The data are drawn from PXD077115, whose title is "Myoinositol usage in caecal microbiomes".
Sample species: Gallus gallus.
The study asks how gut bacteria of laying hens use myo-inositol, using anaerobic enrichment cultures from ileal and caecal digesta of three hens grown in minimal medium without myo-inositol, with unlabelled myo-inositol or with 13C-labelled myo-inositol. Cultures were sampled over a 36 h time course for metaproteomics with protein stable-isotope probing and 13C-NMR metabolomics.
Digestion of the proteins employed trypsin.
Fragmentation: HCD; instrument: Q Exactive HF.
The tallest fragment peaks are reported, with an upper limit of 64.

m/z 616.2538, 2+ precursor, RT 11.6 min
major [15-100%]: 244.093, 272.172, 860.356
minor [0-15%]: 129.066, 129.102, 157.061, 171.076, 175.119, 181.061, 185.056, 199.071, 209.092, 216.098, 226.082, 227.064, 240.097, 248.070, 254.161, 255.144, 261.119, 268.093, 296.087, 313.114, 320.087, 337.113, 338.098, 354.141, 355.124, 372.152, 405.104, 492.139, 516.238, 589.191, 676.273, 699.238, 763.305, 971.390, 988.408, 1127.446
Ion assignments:
175.12: y1
272.17: y2
516.24: y4
676.27: y5
763.31: y6
860.36: y7
988.41: y8
244.09: b2
372.15: b3
254.16: y2-H2O
255.14: y2-NH3
971.39: y8-NH3
226.08: b2-H2O
227.06: b2-NH3
354.14: b3-H2O
355.12: b3-NH3
699.24: b6-NH3
216.10: a2
248.07: int(SC(+57.02))
405.10: int(C(+57.02)ED)
492.14: int(SC(+57.02)ED)
589.19: int(PSC(+57.02)ED)
Top hit: NEQPSC(+57.02)EDPR, probability 99%
Mods: carbamidomethylation on C6 | Formula: C47H74N16O21S | Monoisotopic mass: 1230.4935 Da | Precursor mass error: -0.4 ppm | Intensity explained: 86% | Backbone bonds with an ion: 7 of 9 | Protein: Carbonic anhydrase 4 (CA4, A0A8V1AKN8) | Protein positions: 41-50 | Organism: Gallus gallus | Order not shown by the fragments: N1-E2, E7-D8